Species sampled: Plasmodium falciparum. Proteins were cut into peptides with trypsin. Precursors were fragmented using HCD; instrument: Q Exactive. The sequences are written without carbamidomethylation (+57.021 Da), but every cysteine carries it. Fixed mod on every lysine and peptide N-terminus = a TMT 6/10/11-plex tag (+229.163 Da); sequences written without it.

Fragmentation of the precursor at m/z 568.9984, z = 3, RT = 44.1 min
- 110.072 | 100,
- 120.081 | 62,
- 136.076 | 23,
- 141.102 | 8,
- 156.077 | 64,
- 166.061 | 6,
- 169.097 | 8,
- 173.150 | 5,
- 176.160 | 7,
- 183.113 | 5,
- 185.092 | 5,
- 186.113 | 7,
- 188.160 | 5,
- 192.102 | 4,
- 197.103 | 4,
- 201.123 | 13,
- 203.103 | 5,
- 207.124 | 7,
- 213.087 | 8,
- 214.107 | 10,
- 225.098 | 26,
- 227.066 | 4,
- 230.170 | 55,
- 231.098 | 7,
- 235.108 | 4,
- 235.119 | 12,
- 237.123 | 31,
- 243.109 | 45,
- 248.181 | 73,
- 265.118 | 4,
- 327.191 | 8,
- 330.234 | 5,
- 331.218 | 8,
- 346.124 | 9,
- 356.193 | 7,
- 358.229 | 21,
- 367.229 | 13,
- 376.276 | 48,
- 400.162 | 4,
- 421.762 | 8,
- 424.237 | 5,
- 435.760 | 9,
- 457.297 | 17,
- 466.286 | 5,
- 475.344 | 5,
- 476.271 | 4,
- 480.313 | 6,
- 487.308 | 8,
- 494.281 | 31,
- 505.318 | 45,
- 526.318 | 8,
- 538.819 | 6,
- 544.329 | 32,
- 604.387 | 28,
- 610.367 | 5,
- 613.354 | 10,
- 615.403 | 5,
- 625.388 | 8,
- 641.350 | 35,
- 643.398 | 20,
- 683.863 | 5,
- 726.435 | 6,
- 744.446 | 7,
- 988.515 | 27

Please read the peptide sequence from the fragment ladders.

For the precursor at m/z 568.9984 in charge state 3+, the neutral mass is 1703.973 Da.

y series, reading in from the C-terminus, initial value water plus a proton (19.018):
y1 376.276: +357.258 = K(+229.16)
y2 505.318: +129.042 = E
y3 604.387: +99.069 = V
From the end of the y ladder to the whole peptide (MH+): 1100.59 = a stretch of undetermined residues

From the N-terminus, the b series, with one proton (1.007) as its origin:
b1 358.229: +357.222 = Q with the terminal +229.16
b2 457.297: +99.068 = V
b3 544.329: +87.032 = S
b4 643.398: +99.069 = V
b5 744.446: +101.048 = T
b7 988.515: +244.069 = a gap consistent with D + E, or M(+15.99) + P

b 988.515 plus y 604.387 differs from the neutral mass plus two protons by 113.09 = L/I

What the steps support is QVSVT[244.069 Da]LVEK; they leave the rest open. Each L may be isoleucine.

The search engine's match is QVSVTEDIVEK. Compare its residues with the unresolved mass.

ED accounts for the 244.069 gap (calc. 244.070).
Its calculated mass is 1703.971 Da, and the precursor gives 1703.973.

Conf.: high
Fragment annotation: 230.17 whole tag, 330.23 a1, 346.12 internal-TED, 358.23 b1, 376.28 y1, 457.30 b2, 487.31 y2-18, 505.32 y2, 526.32 b3-18, 544.33 b3, 604.39 y3, 615.40 a4, 625.39 b4-18, 643.40 b4, 726.44 b5-18, 744.45 b5, 988.52 b7